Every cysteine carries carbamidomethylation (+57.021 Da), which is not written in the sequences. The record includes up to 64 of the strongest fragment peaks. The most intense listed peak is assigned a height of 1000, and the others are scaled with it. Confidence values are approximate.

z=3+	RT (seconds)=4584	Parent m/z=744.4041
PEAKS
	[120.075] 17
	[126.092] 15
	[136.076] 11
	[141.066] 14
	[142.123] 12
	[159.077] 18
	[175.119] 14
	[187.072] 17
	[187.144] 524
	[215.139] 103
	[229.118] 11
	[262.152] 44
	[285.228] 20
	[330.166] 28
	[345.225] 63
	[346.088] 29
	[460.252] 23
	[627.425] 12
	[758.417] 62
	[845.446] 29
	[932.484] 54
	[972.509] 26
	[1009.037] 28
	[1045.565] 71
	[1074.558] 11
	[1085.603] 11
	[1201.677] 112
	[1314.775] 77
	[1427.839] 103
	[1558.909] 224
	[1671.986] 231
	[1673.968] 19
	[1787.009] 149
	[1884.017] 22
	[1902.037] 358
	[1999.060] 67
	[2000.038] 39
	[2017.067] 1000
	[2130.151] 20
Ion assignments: 175.12 (y1); 187.14 (a2); 215.14 (b2); 229.12 (LD internal); 330.17 (b3); 346.09 (DN(+0.98)D internal); 1009.04 (y18 2+); 1314.78 (y12); 1558.91 (y14); 1671.99 (y15); 1787.01 (y16); 1884.02 (y17-H2O); 1902.04 (y17); 1999.06 (y18-H2O); 2000.04 (y18-NH3); 2017.07 (y18); 2130.15 (y19)
Proposed peptide: TLDN(+0.98)DIMLIKLSSP(+15.99)VTLNAR (fair)

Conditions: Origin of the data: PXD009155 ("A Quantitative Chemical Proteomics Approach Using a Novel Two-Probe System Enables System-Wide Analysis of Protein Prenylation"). Species in the dataset: Homo sapiens and Mus musculus. Proteolytic enzyme: trypsin. The instrument in this experiment was Q Exactive.